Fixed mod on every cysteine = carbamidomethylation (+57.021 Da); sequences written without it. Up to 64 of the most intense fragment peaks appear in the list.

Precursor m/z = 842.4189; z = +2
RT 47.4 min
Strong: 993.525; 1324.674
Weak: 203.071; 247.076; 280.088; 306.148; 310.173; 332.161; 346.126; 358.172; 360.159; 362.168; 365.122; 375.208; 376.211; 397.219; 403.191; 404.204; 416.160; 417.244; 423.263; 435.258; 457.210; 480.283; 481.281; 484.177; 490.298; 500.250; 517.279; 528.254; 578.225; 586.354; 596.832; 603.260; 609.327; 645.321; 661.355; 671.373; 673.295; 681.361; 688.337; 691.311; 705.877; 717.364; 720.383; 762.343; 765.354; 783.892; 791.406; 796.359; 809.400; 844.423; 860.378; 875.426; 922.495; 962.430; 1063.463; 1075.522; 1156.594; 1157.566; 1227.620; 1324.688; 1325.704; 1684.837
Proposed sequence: MDLPAYAIEAEGLYK, probability 99%
Mods: none | Monoisotopic mass: 1682.8226 Da | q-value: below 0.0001 | From protein: ABC transporter ATP-binding protein (CCNA_00188, A0A0H3C4N4) | Protein positions: 1-15 | Observed mass: 1682.823 Da | Residues whose order the peaks leave open: M1-D2, E9-A10, Y14-K15
Peak assignments:
- 247.076: b2
- 310.173: y2
- 332.161: a3
- 360.159: b3
- 423.263: y3
- 457.210: b4
- 480.283: y4
- 500.250: a5
- 528.254: b5
- 609.327: y5
- 645.321: internal PAYAIE
- 673.295: b6-H2O
- 691.311: b6
- 762.343: b7
- 791.406: y7-H2O
- 809.400: y7
- 875.426: b8
- 922.495: y8
- 993.525: y9
- 1075.522: b10
- 1156.594: y10
- 1227.620: y11
- 1324.674: y12

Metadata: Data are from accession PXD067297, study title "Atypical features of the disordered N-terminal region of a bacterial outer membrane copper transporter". The sample under study is from Caulobacter vibrioides NA1000. Sample conditions: strain: NA1000; medium: PYE. The enzyme used for digestion was trypsin. MS used: timsTOF Pro.